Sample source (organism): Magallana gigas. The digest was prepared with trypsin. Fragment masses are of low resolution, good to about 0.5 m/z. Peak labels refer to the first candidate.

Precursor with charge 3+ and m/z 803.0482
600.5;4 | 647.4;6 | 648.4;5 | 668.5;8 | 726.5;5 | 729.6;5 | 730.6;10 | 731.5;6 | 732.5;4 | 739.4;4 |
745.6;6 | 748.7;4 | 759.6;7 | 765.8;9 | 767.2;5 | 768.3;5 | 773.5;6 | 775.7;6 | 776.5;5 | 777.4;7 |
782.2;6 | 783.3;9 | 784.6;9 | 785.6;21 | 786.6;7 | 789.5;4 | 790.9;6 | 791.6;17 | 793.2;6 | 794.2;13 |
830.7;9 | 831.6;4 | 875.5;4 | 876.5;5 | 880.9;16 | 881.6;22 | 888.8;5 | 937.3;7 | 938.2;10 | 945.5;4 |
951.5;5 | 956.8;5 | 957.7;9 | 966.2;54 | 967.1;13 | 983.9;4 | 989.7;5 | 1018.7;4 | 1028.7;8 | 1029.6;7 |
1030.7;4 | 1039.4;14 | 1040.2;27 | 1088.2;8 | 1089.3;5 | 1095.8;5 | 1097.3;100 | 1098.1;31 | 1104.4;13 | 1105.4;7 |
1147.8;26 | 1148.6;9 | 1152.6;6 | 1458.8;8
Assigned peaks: 783.3 is y_7 | 600.5 is y_11++ | 765.8 is y_14++ | 830.7 is y_15++ | 880.9 is y_16++ | 966.2 is y_18++ | 1039.4 is y_19++ | 1097.3 is y_20++ | 1147.8 is y_21++ | 647.4 is b_6 | 1088.2 is y_20-H2O++
Peptide: ITDFGLTEFLAGTEEDPSEHAK - 99%
Modified residues: none
Elemental formula: C106H159N25O39
Theoretical neutral mass: 2406.1227 Da
Matched intensity: 38%
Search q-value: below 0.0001
Neutral mass: 2406.123 Da
Residues the ladder does not order: G5-L6, F9-A11, G12-E15, D16-K22